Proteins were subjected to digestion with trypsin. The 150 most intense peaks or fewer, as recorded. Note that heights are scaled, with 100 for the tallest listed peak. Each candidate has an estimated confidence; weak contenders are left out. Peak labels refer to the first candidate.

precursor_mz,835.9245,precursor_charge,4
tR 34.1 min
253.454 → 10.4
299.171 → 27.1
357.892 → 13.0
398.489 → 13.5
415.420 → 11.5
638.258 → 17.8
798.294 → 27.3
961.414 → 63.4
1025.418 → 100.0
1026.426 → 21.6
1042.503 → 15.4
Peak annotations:
b3	299.171
y6	638.258
y7	798.294
y10-CH4SO	961.414
y10	1025.418
y10 iso1	1026.426
First choice: INAIGGLNALKPDGAFYLFINIGGLC[Carbamidomethyl]GGDSM[Oxidation]R
Confidence: 60%